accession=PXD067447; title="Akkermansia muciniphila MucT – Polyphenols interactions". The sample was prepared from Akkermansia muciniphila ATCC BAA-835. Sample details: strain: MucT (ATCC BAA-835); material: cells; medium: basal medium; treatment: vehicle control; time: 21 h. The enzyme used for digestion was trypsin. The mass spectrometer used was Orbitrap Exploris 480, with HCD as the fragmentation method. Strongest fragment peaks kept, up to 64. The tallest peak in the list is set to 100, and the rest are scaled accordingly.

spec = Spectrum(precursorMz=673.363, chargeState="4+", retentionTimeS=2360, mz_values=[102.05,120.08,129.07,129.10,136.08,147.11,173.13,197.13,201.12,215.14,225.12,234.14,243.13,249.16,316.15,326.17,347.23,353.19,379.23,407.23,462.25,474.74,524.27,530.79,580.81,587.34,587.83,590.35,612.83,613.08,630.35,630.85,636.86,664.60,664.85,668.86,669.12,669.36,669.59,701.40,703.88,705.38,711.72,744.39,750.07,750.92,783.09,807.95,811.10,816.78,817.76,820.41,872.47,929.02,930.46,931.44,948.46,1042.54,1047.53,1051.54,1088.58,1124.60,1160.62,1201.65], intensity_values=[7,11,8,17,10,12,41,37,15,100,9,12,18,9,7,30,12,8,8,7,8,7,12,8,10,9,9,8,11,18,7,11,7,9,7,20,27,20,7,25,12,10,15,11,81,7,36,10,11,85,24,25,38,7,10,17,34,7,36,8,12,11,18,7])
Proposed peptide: EITVDEEARKIFVIVQDDKDLSK
Certainty: firm
Not ruled out: none
Theoretical neutral mass: 2689.4174 Da; Share of listed intensity explained: 72%; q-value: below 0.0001; Source protein: Transcription termination/antitermination protein NusA (nusA, B2UQQ4); Position in protein: 299-321; Organism: Akkermansia muciniphila; Observed mass: 2689.423 Da
Peaks accounted for: 102.05 -> a1; 120.08 -> imm. F; 129.10 -> y1-H2O; 147.11 -> y1; 173.13 -> int(TV-CO); 201.12 -> int(TV); 215.14 -> a2; 225.12 -> b2-H2O; 234.14 -> y2; 243.13 -> b2; 316.15 -> int(TVD); 326.17 -> b3-H2O; 347.23 -> y3; 353.19 -> y6++; 462.25 -> y4; 474.74 -> y8++; 524.27 -> y9++; 580.81 -> y10++; 590.35 -> y5; 612.83 -> y21++++; 613.08 -> y21++++ isotope; 630.35 -> y11++; 668.86 -> precursor-H2O++++; 669.12 -> precursor-H2O++++ isotope; 703.88 -> y12++; 705.38 -> y6; 711.72 -> y18+++; 750.07 -> y19+++; 783.09 -> y20+++; 816.78 -> y21+++; 820.41 -> y7; 930.46 -> y8-H2O; 931.44 -> y8-NH3; 948.46 -> y8; 1042.54 -> b18-NH3++; 1047.53 -> y9; 1124.60 -> y19++; 1160.62 -> y10